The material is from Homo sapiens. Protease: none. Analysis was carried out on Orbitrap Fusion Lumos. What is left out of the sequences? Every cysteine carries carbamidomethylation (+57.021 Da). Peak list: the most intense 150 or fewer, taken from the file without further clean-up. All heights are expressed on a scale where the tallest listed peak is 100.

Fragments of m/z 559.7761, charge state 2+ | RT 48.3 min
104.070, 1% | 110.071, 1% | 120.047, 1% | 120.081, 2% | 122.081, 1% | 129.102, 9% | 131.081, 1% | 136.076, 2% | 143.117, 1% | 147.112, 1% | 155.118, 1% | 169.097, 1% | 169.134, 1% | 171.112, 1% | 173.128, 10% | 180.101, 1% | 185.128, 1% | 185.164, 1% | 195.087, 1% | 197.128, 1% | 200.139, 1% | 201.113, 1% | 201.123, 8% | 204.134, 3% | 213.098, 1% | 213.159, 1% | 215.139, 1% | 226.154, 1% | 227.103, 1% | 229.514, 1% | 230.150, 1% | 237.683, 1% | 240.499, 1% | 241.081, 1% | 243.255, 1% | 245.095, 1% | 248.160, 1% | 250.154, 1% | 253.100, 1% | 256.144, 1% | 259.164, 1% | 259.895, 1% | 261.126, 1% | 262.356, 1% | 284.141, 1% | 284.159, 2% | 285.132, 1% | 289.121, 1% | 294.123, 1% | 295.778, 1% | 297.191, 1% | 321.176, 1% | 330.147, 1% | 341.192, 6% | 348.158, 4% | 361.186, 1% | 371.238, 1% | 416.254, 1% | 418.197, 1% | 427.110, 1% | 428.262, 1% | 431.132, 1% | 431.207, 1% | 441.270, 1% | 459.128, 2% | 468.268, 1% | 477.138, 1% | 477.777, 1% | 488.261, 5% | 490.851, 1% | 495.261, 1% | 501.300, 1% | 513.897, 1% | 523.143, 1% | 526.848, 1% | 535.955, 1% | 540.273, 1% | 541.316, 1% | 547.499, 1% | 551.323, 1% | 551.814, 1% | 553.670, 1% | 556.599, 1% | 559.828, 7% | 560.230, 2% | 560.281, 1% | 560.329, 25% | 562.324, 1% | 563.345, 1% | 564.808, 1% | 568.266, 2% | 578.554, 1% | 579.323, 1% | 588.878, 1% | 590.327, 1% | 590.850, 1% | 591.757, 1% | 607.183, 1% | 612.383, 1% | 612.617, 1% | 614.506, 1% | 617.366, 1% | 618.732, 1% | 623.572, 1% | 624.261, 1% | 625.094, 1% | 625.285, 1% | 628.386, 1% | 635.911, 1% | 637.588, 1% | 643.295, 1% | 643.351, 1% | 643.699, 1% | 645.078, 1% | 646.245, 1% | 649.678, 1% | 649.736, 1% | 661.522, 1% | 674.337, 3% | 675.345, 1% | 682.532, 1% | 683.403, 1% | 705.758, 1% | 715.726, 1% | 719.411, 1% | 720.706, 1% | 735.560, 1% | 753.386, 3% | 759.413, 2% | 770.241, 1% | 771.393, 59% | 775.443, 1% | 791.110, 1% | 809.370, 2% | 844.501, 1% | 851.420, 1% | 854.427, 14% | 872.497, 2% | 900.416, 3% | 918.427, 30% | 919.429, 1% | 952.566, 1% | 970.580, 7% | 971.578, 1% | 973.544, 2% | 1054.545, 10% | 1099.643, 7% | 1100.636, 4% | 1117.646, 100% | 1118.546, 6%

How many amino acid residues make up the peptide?
Length: 9 residues.

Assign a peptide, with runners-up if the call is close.
1. SLM[+15.9949]PWFHGK | 0.99

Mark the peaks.
147.112 -> y1; 204.134 -> y2; 341.192 -> y3; 488.261 -> y4; 674.337 -> y5; 771.393 -> y6; 918.427 -> y7; 201.123 -> b2; 348.158 -> b3; 129.102 -> y1-H2O; 854.427 -> y7-CH4SO; 284.159 -> b3-CH4SO; 330.147 -> b3-H2O; 851.420 -> b7-CH4SO; 173.128 -> a2; 1118.546 -> p; 195.087 -> internal HG; 245.095 -> internal M[+15.9949]P; 256.144 -> internal PW-CO; 261.126 -> internal LM[+15.9949]; 284.141 -> internal PW; 285.132 -> internal FH; 431.207 -> internal PWF; 568.266 -> internal PWFH; 625.285 -> internal PWFHG; 110.071 -> imm H; 120.081 -> imm F; 675.345 -> y5 iso1; 919.429 -> y7 iso1